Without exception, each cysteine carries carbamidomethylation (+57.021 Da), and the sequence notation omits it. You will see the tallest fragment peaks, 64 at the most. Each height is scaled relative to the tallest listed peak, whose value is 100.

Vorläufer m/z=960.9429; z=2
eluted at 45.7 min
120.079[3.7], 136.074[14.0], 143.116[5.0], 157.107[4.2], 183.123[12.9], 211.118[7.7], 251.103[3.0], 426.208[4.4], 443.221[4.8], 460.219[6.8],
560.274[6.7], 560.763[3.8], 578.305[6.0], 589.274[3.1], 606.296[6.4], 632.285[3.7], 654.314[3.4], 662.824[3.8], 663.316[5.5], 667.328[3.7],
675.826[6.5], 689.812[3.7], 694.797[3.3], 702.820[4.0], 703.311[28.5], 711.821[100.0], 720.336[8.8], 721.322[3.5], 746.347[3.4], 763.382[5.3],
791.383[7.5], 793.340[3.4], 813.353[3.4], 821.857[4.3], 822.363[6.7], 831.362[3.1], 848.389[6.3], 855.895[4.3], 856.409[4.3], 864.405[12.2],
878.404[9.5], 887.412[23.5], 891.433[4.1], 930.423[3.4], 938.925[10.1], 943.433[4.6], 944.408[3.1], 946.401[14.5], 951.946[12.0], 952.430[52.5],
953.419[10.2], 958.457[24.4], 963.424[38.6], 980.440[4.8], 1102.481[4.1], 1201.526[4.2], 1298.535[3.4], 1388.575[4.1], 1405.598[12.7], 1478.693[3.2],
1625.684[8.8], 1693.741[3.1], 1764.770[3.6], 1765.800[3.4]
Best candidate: RATNYNAGDRSTDYGIF
Probability correct: 99%
Other possibilities: none
PTMs: none; Elemental formula: C82H121N25O29; Calculated monoisotopic mass: 1919.8762 Da; Precursor mass error: -2.6 ppm; Explained intensity: 71%; Backbone bonds with an ion: 13 of 16; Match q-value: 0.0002; Organism: Homo sapiens; Observed mass: 1919.871 Da; Order taken from the database: T3-Y5, S11-T12
Assignments: y8 at 958.46; y11 at 1201.53; y15 at 1693.74; y16 at 1764.77; b5 at 606.30; b6 at 720.34; b7 at 791.38; b8 at 848.39; b9 at 963.42; b10++ at 560.27; b12++ at 654.31; b13++ at 711.82; b14++ at 793.34; b15++ at 821.86; b16++ at 878.40; y12-NH3 at 1298.54; b2-NH3 at 211.12; b4-NH3 at 426.21; b5-NH3 at 589.27; b6-NH3 at 703.31; b8-NH3 at 831.36; b9-NH3 at 946.40; b10-NH3 at 1102.48; b13-NH3 at 1405.60; b13-H2O++ at 702.82; b15-NH3 at 1625.68; b15-NH3++ at 813.35; a5 at 578.31; a7 at 763.38; precursor-H2O++ at 951.95; precursor-NH3++ at 952.43; Imm-F at 120.08; Imm-Y at 136.07; b15++ 13C at 822.36

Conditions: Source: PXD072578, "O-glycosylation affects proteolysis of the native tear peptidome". The specimen is from Homo sapiens. Endogenous (native) tear fluid peptides were profiled to characterise circulating O-glycopeptides and how O-glycan proximity affects proteolytic cleavage. Tear fluid from two individual donors and one pooled sample was analysed label-free without enzymatic digestion. Protease treatment was omitted before the peptides were measured. How were the spectra acquired? On Orbitrap Eclipse, using HCD.